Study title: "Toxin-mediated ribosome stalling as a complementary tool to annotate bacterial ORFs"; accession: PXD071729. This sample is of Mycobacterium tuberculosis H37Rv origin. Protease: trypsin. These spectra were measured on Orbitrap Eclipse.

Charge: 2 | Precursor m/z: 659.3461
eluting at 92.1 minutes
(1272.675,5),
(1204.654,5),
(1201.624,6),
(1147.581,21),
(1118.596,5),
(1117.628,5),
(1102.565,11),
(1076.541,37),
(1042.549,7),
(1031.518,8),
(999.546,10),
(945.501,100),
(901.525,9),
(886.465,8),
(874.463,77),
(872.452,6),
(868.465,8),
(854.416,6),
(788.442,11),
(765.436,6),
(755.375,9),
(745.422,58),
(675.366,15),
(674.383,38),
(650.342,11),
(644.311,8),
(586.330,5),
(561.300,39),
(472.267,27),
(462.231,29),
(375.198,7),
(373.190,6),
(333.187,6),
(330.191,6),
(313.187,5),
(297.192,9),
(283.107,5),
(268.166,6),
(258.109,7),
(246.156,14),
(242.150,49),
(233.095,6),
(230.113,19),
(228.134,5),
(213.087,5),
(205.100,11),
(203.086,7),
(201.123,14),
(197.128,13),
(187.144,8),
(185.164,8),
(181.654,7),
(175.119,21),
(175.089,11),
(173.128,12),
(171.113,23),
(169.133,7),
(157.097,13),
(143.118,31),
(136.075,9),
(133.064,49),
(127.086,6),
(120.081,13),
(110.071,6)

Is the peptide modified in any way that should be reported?
No reportable modification.

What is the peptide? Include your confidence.
#1 GLAMAEALVSEAR (confidence 99%)

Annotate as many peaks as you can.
{"175.119": "y1+", "246.156": "y2+", "375.198": "y3+", "462.231": "y4+", "561.300": "y5+", "674.383": "y6+", "745.422": "y7+", "874.463": "y8+", "945.501": "y9+", "1076.541": "y10+", "1147.581": "y11+", "171.113": "b2+", "242.150": "b3+", "373.190": "b4+", "644.311": "b7+", "143.118": "a2+", "650.342": "p-H2O++", "175.089": "internal AM-CO", "203.086": "internal AM"}

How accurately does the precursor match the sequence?
The theoretical m/z is 659.3452, which gives an error of +1.4 ppm.

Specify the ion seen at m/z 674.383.
The m/z 674.383 peak is y6+, meaning the last 6 residues (LVSEAR), charge 1+.

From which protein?
Multidomain regulatory protein Rv1364c (Rv1364c, P9WLZ7), residues 497 to 509.

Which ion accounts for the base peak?
m/z 945.501 corresponds to y9+, i.e. the last 9 residues (AEALVSEAR), charge 1+.